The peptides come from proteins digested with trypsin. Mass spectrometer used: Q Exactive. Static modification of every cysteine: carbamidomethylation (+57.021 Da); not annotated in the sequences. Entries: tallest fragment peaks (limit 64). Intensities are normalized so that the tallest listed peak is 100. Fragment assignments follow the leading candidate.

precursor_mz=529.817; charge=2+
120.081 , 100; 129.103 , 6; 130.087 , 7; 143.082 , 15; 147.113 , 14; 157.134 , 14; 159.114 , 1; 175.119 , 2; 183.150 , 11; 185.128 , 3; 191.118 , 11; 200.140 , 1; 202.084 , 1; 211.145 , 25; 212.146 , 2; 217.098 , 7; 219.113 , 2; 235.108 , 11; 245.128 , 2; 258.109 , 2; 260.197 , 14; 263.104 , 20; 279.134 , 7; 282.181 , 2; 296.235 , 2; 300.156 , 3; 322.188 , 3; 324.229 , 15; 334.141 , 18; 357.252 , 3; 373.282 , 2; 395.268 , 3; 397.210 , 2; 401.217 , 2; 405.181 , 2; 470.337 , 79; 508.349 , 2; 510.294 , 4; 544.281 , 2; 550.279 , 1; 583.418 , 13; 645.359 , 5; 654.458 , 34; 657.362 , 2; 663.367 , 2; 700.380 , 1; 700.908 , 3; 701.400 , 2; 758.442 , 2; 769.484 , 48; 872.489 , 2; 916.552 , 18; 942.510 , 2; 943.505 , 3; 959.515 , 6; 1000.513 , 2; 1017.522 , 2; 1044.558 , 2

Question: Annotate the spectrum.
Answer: 147.113 y1 +K | 260.197 y2 +I | 373.282 y3 +L | 470.337 y4 +P | 583.418 y5 +L | 654.458 y6 +A | 769.484 y7 +D | 916.552 y8 +F | 143.082 b2 +AA | 405.181 b4 +FD | 129.103 y1-H2O | 130.087 y1-NH3 | 157.134 internal-AL-CO | 183.150 internal-LP-CO | 185.128 internal-AL | 191.118 internal-AF-CO | 211.145 internal-LP | 219.113 internal-AF | 235.108 internal-FD-CO | 263.104 internal-FD | 282.181 internal-ALP | 300.156 internal-DAL | 324.229 internal-LPL | 334.141 internal-AFD | 395.268 internal-ALPL | 397.210 internal-DALP | 120.081 immonium F | 212.146 internal-LP M+1

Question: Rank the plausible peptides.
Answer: AAFDALPLIK
ID confidence: 99%

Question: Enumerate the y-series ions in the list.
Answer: y1, y2, y3, y4, y5, y6, y7 and y8.